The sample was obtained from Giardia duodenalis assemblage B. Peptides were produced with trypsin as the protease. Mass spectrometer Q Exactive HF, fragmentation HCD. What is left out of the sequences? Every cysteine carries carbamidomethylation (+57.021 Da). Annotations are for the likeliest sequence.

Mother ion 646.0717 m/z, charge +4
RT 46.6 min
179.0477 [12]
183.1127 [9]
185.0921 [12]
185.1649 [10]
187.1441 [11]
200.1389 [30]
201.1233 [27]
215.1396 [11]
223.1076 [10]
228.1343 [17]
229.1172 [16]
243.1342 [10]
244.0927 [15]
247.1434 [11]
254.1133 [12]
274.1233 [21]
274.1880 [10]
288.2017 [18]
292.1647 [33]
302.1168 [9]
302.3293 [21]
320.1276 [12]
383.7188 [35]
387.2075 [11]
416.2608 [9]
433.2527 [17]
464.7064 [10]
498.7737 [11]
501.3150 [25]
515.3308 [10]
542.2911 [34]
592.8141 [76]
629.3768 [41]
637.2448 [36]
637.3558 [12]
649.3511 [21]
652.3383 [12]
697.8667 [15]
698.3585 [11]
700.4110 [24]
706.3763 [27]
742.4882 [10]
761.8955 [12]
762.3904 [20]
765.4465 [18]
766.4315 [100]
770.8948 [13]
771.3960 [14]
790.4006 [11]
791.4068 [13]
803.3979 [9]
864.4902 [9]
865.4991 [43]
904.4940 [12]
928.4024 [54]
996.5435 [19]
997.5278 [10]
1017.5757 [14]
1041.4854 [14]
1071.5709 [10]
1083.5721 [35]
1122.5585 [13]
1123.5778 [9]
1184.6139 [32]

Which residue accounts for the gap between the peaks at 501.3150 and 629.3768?
The gap is 128.0618, which matches glutamine (Q), residue mass 128.0586.

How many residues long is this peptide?
Residues: 22.

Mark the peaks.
{"PS internal": 185.09, "LT-CO internal": 187.14, "NL-CO internal": 200.14, "DL-CO internal": 201.12, "LT internal": 215.14, "NL internal": 228.13, "DL internal": 229.12, "LE internal": 243.13, "EN internal": 244.09, "y2": 274.19, "b2": 292.16, "TSM-H2O internal": 302.12, "TSM internal": 320.13, "y6++": 383.72, "y7++": 433.25, "b8++": 464.71, "y8++": 498.77, "y4": 501.32, "y9++": 542.29, "y10++": 592.81, "y5": 629.38, "PSSYSD internal": 637.24, "y11++": 649.35, "y12-NH3++": 697.87, "y12++": 706.38, "y13-H2O++": 761.90, "y13-NH3++": 762.39, "y6": 766.43, "y13++": 770.89, "y13++ iso1": 771.40, "y7": 865.50, "b8": 928.40, "y8": 996.54, "b9": 1041.49, "y9": 1083.57, "y10": 1184.61}

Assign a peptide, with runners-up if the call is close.
YKPSSYSDLENLTSMVHQNLVR [firm, 99%]

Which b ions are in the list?
b2, b8 and b9.

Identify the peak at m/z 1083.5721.
What appears at m/z 1083.5721 is y9, namely the last 9 residues (SMVHQNLVR), charge 1+.

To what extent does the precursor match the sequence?
Error -2.5 ppm vs. calculated m/z 646.0733.

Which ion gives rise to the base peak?
What appears at m/z 766.4315 is y6, namely the last 6 residues (HQNLVR), charge 1+.